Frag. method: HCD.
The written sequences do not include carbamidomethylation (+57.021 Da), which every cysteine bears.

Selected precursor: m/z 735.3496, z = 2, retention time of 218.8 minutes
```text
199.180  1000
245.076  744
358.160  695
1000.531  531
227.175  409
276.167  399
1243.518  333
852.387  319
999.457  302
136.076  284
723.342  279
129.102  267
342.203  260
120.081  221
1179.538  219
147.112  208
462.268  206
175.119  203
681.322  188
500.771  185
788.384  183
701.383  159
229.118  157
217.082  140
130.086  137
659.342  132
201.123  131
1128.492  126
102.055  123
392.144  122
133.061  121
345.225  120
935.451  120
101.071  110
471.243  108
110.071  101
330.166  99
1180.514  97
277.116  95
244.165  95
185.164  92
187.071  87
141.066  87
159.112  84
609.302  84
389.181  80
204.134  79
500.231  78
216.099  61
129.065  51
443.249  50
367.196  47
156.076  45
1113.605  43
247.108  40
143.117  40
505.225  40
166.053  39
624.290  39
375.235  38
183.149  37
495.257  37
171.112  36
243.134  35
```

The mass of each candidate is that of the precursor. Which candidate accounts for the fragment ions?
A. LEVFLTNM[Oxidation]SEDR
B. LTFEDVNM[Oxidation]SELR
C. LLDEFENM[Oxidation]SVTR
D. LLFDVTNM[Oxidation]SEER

C fits best.

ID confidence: almost certain
Explained peaks: {"199.180": "a2", "358.160": "internal LDE", "227.175": "b2", "276.167": "y2", "1243.518": "y10", "852.387": "y7", "999.457": "y8", "723.342": "y6", "342.203": "b3", "120.081": "imm F", "462.268": "y4", "175.119": "y1", "788.384": "y7-CH4SO", "659.342": "y6-CH4SO", "1128.492": "y9", "102.055": "imm E", "392.144": "internal DEF", "935.451": "y8-CH4SO", "471.243": "b4", "609.302": "y5", "500.231": "y8^2+", "443.249": "a4", "505.225": "internal LDEF", "375.235": "y3"}